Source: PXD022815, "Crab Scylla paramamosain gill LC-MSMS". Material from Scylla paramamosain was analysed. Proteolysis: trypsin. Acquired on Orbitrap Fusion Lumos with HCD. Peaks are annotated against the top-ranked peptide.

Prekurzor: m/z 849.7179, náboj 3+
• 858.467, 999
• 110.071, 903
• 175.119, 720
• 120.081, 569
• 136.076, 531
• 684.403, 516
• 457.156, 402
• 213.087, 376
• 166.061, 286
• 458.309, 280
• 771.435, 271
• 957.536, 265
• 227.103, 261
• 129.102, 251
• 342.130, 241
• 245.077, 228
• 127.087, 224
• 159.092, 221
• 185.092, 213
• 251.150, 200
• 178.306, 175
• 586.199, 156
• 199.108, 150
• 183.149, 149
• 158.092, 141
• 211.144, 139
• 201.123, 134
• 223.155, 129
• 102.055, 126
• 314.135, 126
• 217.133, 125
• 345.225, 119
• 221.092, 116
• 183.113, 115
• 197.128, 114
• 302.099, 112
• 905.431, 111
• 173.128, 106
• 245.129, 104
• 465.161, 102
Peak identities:
- 175.119: y1
- 345.225: y3
- 458.309: y4
- 684.403: y6
- 771.435: y7
- 858.467: y8
- 957.536: y9
- 221.092: b2
- 465.161: b4
- 158.092: y1-NH3
- 302.099: int GED
- 314.135: int SPE
- 342.130: int PDE
- 457.156: int PDED
- 586.199: int PDEDE
- 102.055: Imm-E
- 136.076: Imm-Y
Candidate peptides:
* YGEDAGDSPLPDEDEVSSPEIGLR 0.90
Modified residues: none
Formula: C107H163N27O45
Bond coverage: 9 of 23
Taxon: Scylla paramamosain
Precursor neutral mass: 2546.132 Da